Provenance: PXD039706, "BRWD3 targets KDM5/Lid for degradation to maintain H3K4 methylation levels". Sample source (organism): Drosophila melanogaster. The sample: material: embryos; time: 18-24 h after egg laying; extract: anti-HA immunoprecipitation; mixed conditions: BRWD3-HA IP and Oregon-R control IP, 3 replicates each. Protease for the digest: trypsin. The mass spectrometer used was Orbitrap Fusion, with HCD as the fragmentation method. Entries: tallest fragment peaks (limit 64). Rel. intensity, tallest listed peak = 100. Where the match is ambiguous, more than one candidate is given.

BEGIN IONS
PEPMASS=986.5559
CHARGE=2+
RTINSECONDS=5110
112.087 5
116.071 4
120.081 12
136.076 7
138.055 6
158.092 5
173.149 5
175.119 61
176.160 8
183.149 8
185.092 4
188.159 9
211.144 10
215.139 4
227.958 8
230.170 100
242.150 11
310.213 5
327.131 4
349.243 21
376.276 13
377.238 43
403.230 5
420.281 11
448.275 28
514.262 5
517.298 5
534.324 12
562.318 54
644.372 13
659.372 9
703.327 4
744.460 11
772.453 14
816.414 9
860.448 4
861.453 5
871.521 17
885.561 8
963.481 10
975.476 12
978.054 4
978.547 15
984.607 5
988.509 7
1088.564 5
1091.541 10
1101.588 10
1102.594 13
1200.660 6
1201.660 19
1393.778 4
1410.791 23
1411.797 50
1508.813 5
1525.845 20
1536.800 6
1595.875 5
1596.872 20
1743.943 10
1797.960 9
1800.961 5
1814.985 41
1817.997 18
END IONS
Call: (tmt)-FANPIVLQSELQLDR
How sure: confident, 99%
Modifications: a TMT 6/10/11-plex tag on the N-terminus | Formula: C86[13C]4H147N22[15N]O26 | Precursor mass error: -1.0 ppm | Cleavages seen: 11 of 14 | Order not shown by the fragments: S9-E10, L11-Q12, L13-D14
Labelled peaks: immonium R-NH3 (112.087), immonium F (120.081), y(1)-NH3 (158.092), y(1) (175.119), int(PI-CO) (183.149), int(PI) (211.144), intact tag (230.170), int(LQ) (242.150), int(PIV) (310.213), a(1) (349.243), b(1) (377.238), y(3) (403.230), a(2) (420.281), b(2) (448.275), y(4)-NH3 (514.262), a(3) (534.324), b(3) (562.318), y(5) (644.372), b(4) (659.372), a(5) (744.460), b(5) (772.453), y(7) (860.448), y(7) iso1 (861.453), b(6) (871.521), b(7) (984.607), y(8) (988.509), y(9) (1101.588), y(9) iso1 (1102.594), y(10) (1200.660), y(12)-NH3 (1393.778), y(12) (1410.791), y(14) (1595.875)